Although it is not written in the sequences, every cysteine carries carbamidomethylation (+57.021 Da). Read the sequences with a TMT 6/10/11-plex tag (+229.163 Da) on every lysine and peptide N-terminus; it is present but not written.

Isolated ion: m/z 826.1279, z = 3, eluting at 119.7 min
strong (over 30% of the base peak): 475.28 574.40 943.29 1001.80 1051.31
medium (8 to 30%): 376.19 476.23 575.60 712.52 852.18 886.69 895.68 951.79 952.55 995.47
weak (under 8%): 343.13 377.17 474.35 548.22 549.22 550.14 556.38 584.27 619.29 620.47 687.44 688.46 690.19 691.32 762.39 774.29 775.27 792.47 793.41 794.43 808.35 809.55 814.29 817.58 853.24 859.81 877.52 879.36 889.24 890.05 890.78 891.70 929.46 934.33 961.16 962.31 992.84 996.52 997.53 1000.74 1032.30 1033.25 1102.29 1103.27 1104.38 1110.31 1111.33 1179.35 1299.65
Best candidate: ILQQLGLDSTCEDSIVVK (confidence 99%)
Precursor mass error: -1.7 ppm
Bonds covered: 10 of 17
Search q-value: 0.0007
Organism: Mus musculus
Residues whose order the peaks leave open: L2-Q3, L5-L7, D8-E12
Labelled peaks: 343.13 [b(1)], 376.19 [y(1)], 377.17 [y(1) isotope], 475.28 [y(2)], 476.23 [y(2) isotope], 574.40 [y(3)], 575.60 [y(3) isotope], 584.27 [b(3)], 687.44 [y(4)], 688.46 [y(4) isotope], 712.52 [b(4)], 794.43 [b(12)(2+)], 852.18 [b(13)(2+)], 886.69 [b(14)-18(2+)], 895.68 [b(14)(2+)], 943.29 [b(15)-18(2+)], 951.79 [b(15)(2+)], 995.47 [b(7)], 996.52 [b(7) isotope], 1001.80 [b(16)(2+)], 1051.31 [b(17)(2+)]

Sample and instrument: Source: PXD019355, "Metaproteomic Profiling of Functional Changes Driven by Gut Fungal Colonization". The sample was prepared from Mus musculus. Gnotobiotic mice were colonized with a bacterial consortium, a fungal consortium, both, or kept germ-free to study how gut fungi change the host proteome. Jejunal tissue was analysed with TMT 6-plex labelling, with several samples mixed in each run. Sample details: material: jejunal tissue. The protein sample was treated with trypsin for digestion. MS instrument: Orbitrap Fusion Lumos | fragmentation: CID. MS2 resolution: low (0.5 m/z tolerance).